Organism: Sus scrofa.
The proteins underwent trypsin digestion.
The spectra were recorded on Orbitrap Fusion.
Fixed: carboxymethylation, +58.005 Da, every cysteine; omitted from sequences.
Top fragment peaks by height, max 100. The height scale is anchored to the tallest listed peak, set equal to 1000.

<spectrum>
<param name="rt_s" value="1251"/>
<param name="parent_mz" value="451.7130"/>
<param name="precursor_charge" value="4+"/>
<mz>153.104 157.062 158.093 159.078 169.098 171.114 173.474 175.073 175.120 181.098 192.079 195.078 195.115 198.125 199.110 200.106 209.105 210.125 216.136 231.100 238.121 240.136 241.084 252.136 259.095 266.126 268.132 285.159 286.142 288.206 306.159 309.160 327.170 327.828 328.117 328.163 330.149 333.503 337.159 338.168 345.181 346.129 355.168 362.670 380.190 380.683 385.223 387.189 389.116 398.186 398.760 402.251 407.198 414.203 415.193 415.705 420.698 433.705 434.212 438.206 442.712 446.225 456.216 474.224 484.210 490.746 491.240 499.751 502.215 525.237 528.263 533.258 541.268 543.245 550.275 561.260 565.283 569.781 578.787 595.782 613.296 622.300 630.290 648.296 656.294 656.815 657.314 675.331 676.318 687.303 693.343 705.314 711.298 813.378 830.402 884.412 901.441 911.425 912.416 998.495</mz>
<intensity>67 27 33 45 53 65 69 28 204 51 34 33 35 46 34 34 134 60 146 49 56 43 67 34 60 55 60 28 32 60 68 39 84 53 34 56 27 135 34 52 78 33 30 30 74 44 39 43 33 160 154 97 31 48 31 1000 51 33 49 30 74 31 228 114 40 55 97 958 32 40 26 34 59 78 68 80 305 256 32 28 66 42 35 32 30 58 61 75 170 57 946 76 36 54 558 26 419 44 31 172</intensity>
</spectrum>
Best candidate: SKEESSGTPAHQM(+31.99)NLR
Confidence: probable
Theoretical neutral mass: 1802.8217 Da
Mass error: +0.6 ppm
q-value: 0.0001
Order not fixed by the main ion series: S1-K2
Ion assignments: {"int. SS-H2O": 157.062, "y1-NH3": 158.093, "int. GT": 159.078, "int. PA": 169.098, "int. SS": 175.073, "y1": 175.120, "b2-H2O": 198.125, "b2-NH3": 199.110, "int. AH": 209.105, "b2": 216.136, "int. EE-CO": 231.100, "int. EE-H2O": 241.084, "int. EE": 259.095, "int. HQ": 266.126, "y2": 288.206, "int. PAH": 306.159, "b3-H2O": 327.170, "int. EES-H2O": 328.117, "y8^3+": 333.503, "b3": 345.181, "int. EES": 346.129, "y3-NH3": 385.223, "int. KEE": 387.189, "y3": 402.251, "y6^2+": 415.705, "y7-NH3^2+": 442.712, "b4-H2O": 456.216, "b4": 474.224, "y8-NH3^2+": 491.240, "y8^2+": 499.751, "y9-H2O^2+": 541.268, "b5-H2O": 543.245, "y9^2+": 550.275, "b5": 561.260, "y4": 565.283, "y10-H2O^2+": 569.781, "y10^2+": 578.787, "y11-H2O^2+": 613.296, "y11^2+": 622.300, "b6": 648.296, "y12-H2O^2+": 656.815, "y12-H2O^2+ M+1": 657.314, "y5-NH3": 676.318, "b7-H2O": 687.303, "y5": 693.343, "b7": 705.314, "int. PAHQM(+31.99)N": 711.298, "y6-NH3": 813.378, "y6": 830.402, "y7-NH3": 884.412, "y7": 901.441, "y8": 998.495}